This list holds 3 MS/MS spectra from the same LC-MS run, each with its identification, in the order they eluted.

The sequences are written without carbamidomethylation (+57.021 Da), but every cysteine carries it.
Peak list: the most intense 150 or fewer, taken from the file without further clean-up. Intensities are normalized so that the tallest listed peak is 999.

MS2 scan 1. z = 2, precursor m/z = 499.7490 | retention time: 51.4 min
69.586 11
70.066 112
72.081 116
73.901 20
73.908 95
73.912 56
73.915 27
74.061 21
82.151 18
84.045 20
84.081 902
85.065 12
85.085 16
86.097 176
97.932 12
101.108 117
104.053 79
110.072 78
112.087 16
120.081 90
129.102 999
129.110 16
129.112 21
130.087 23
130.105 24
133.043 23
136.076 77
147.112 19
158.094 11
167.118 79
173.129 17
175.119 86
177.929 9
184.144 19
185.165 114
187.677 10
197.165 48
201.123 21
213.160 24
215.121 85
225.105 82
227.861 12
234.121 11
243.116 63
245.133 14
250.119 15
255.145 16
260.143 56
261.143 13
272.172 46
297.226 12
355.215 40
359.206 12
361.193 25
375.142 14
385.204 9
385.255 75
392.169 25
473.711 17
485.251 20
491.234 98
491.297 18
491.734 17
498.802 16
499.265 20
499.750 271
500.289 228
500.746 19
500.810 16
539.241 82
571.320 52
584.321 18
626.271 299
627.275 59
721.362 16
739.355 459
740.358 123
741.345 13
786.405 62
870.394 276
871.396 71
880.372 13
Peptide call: KMLSFCGR
Estimated confidence: almost certain
Modifications: only the fixed ones | Intensity explained: 53% | Cleavages seen: 6 of 7 | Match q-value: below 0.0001 | Precursor neutral mass: 997.483 Da
Fragment matches: y1 = 175.119, y3 = 392.169, y4 = 539.241, y5 = 626.271, y6 = 739.355, y7 = 870.394, b2 = 260.143, y1-NH3 = 158.094, y3-NH3 = 375.142, b2-NH3 = 243.116, b3-H2O = 355.215, a1 = 101.108, parent-NH3++ = 491.234, parent++ = 499.750, imm K-NH3 = 84.081, imm L/I = 86.097, imm M = 104.053, imm R-NH3 = 112.087, imm F = 120.081, imm R = 129.112, imm C(cam) = 133.043, imm K-NH3 M+1 = 85.085, parent-NH3++ M+1 = 491.734, y5 M+1 = 627.275, y6 M+1 = 740.358, y7 M+1 = 871.396

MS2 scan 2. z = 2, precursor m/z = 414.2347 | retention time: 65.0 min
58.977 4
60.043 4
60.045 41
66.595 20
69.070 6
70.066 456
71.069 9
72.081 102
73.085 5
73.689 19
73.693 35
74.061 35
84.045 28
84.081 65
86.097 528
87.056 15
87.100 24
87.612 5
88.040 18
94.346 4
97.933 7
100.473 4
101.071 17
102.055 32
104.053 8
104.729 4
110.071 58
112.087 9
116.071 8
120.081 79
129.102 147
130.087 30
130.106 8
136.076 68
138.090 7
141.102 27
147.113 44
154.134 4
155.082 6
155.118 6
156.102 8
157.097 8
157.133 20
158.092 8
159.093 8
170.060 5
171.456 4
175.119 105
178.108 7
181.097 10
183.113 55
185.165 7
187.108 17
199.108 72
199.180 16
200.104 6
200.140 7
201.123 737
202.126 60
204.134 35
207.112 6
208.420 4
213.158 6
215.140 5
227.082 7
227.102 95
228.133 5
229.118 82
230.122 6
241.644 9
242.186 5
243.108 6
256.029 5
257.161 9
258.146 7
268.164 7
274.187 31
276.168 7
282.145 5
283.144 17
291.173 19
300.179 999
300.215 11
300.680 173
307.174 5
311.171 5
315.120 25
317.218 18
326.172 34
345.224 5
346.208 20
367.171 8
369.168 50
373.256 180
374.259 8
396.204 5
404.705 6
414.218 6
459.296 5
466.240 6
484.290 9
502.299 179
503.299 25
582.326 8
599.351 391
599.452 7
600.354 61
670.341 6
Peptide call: DLPEVVR
Estimated confidence: highly likely
Modifications: none | Intensity explained: 78% | Cleavages seen: 5 of 6 | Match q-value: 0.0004 | Precursor neutral mass: 826.455 Da
Fragment matches: y1 = 175.119, y2 = 274.187, y3 = 373.256, y4 = 502.299, y5 = 599.351, y5++ = 300.179, b2 = 229.118, b3 = 326.172, y1-NH3 = 158.092, y2-NH3 = 257.161, y4-H2O = 484.290, y5-NH3 = 582.326, y5-H2O++ = 291.173, a1 = 88.040, a2 = 201.123, PE-CO internal = 199.108, PE internal = 227.102, imm P = 70.066, imm V = 72.081, imm E-H2O = 84.045, imm L/I = 86.097, imm E = 102.055, imm R-NH3 = 112.087, imm P M+1 = 71.069, imm V M+1 = 73.085, imm L/I M+1 = 87.100, a2 M+1 = 202.126, b2 M+1 = 230.122, y5++ M+1 = 300.680, y3 M+1 = 374.259, y4 M+1 = 503.299, y5 M+1 = 600.354

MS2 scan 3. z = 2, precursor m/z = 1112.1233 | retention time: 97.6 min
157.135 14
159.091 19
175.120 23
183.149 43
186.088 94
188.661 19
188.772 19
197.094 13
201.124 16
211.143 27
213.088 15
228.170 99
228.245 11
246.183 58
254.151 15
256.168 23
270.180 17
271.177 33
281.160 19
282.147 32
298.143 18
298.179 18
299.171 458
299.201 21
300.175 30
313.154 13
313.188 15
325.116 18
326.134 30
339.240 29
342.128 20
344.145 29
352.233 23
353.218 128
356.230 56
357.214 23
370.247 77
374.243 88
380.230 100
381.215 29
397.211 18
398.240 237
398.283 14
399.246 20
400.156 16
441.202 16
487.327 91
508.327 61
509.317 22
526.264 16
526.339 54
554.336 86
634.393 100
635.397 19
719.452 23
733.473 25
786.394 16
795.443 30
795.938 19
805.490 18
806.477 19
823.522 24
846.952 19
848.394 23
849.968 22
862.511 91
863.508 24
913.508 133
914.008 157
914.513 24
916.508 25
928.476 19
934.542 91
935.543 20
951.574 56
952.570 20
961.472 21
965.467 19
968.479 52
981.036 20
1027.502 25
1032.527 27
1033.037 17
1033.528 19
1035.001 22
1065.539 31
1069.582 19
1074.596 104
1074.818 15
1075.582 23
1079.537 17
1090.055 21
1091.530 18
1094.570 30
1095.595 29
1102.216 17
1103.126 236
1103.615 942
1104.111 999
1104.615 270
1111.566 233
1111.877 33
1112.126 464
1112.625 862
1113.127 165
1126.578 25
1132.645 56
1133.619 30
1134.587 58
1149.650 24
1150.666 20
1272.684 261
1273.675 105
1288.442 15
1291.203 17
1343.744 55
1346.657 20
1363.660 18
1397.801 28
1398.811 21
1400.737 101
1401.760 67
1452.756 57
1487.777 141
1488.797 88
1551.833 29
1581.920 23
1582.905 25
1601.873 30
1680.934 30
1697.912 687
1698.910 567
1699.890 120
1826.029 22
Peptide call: QGLVKPISGAPTPDEVFLQVK
Estimated confidence: almost certain
Modifications: none | Intensity explained: 80% | Cleavages seen: 15 of 20 | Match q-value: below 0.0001 | Precursor neutral mass: 2222.232 Da
Fragment matches: y2 = 246.183, y3 = 374.243, y4 = 487.327, y5 = 634.393, y6 = 733.473, y7 = 862.511, y9 = 1074.596, y11 = 1272.684, y12 = 1343.744, y13 = 1400.737, y14 = 1487.777, y16 = 1697.912, y17 = 1826.029, y17++ = 913.508, b2 = 186.088, b3 = 299.171, b4 = 398.240, b5 = 526.339, b8 = 823.522, b10 = 951.574, b12 = 1149.650, b16++ = 795.443, y2-H2O = 228.170, y3-H2O = 356.230, y3-NH3 = 357.214, b3-H2O = 281.160, b3-NH3 = 282.147, b4-H2O = 380.230, b4-NH3 = 381.215, b5-H2O = 508.327, b5-NH3 = 509.317, b7-NH3 = 719.452, b8-H2O = 805.490, b8-NH3 = 806.477, b10-NH3 = 934.542, b12-NH3 = 1132.645, b18-H2O++ = 916.508, b19-NH3++ = 981.036, a3 = 271.177, a4 = 370.247, parent-H2O++ = 1103.126, parent-NH3++ = 1103.615, parent++ = 1112.126, IS internal = 201.124, PD internal = 213.088, PIS internal = 298.179, SGAP internal = 313.154, DEV-H2O internal = 326.134, KPI internal = 339.240, DEV internal = 344.145, PDEV internal = 441.202, b3 M+1 = 300.175, b4 M+1 = 399.246, y5 M+1 = 635.397, b16++ M+1 = 795.938, y7 M+1 = 863.508, y17++ M+1 = 914.008, y17++ M+2 = 914.513, b10-NH3 M+1 = 935.543, b10 M+1 = 952.570, parent-NH3++ M+1 = 1104.111, parent-NH3++ M+2 = 1104.615, parent++ M+1 = 1112.625, parent++ M+2 = 1113.127, y16 M+1 = 1698.910

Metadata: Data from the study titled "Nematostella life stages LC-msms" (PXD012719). The sample was sourced from Nematostella vectensis. The enzyme used for digestion was trypsin. Instrument used: Q Exactive. Fragmentation used: HCD.